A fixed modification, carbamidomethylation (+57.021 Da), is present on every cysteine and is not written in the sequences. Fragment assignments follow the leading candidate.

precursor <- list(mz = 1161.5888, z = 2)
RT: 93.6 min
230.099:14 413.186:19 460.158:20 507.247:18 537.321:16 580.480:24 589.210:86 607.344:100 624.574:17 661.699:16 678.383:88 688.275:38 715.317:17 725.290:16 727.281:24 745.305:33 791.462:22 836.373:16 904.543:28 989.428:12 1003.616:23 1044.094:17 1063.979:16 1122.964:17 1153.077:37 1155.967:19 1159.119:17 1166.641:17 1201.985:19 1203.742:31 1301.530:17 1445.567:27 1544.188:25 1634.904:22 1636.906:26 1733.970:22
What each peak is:
y5	607.344
y6	678.383
y7	791.462
y8	904.543
y9	1003.616
y11	1203.742
y16	1634.904
y17	1733.970
b5	589.210
b6	688.275
b7	745.305
b7-18	727.281
b13-18	1301.530
precursor-17^2	1153.077
Possible identities:
  [Acetyl]-SQDSEVGDGTTTVVLLAAEFLK, 0.40

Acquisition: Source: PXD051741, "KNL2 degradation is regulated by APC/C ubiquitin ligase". The biological material was derived from Arabidopsis thaliana. Sample conditions: extract: IgG bead affinity purification, in-gel tryptic digest. The proteins had been digested by trypsin. Source instrument: maXis.